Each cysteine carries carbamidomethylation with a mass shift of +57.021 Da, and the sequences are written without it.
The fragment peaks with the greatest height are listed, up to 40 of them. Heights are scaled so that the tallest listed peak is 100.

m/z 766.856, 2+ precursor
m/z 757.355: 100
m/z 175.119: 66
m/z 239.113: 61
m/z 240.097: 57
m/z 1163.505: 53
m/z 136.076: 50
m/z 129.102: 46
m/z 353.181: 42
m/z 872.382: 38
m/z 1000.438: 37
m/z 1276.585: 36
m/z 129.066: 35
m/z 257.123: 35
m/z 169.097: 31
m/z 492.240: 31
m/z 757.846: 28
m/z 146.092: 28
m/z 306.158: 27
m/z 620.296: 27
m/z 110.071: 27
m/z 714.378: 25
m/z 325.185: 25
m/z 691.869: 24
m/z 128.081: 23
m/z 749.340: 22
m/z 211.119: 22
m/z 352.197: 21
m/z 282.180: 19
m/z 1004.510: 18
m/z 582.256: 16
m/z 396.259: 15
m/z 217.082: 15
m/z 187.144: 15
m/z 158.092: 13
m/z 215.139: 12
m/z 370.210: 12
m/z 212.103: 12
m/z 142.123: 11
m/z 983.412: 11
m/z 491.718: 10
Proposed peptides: {"QQLYQDHQWMR": "99%"}
Modified residues: none
Calculated monoisotopic mass: 1531.6990 Da
Matched intensity: 67%
Backbone bonds with an ion: 9 of 10
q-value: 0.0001
From protein: Respiratory nitrate reductase 1 alpha chain (narG, P09152)
Protein positions: 1043-1053
Fragment ions:
175.119	y1
306.158	y2
492.240	y3
620.296	y4
757.355	y5
872.382	y6
1000.438	y7
1163.505	y8
582.256	y8(2+)
1276.585	y9
257.123	b2
370.210	b3
158.092	y1-NH3
983.412	y7-NH3
491.718	y7-H2O(2+)
239.113	b2-H2O
240.097	b2-NH3
352.197	b3-H2O
353.181	b3-NH3
757.846	precursor-H2O(2+)
110.071	immonium H
136.076	immonium Y

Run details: Sample origin: Escherichia coli. Enzyme: trypsin. The mass spectrometer used was Q Exactive, with HCD as the fragmentation method.